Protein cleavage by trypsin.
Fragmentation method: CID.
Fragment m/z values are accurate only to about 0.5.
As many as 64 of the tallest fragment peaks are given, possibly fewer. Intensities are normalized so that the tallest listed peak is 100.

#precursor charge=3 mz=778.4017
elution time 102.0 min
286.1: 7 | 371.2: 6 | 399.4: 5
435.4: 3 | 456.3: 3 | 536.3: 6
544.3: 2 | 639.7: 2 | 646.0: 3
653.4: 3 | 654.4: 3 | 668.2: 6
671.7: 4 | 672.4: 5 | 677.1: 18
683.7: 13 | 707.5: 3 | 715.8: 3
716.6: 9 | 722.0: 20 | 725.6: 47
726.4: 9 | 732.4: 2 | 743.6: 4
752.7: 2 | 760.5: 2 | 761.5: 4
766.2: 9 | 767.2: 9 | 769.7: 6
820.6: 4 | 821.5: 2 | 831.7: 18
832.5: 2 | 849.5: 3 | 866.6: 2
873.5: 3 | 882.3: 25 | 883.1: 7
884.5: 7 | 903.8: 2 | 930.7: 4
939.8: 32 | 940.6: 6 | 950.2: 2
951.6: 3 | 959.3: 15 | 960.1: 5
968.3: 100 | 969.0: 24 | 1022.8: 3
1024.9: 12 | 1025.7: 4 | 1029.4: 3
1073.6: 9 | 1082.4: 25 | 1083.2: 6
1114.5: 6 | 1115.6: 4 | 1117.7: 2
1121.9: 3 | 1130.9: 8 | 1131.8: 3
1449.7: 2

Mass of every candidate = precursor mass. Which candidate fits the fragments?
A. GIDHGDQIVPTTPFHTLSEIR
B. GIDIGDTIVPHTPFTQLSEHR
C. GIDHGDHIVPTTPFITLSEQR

Option B: GIDIGDTIVPHTPFTQLSEHR.

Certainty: 99%
What each peak is: [(286.1, "b3"), (399.4, "b4"), (456.3, "b5"), (672.4, "b7"), (677.1, "y11++"), (683.7, "y18+++"), (716.6, "y12-H2O++"), (722.0, "y19+++"), (725.6, "y12++"), (732.4, "b14++"), (766.2, "y13-H2O++"), (831.7, "y14++"), (882.3, "y15++"), (884.5, "b9"), (939.8, "y16++"), (959.3, "y17-H2O++ or y17-NH3++"), (968.3, "y17++"), (1024.9, "y18++"), (1082.4, "y19++"), (1114.5, "y9"), (1115.6, "y9 isotope"), (1449.7, "y12")]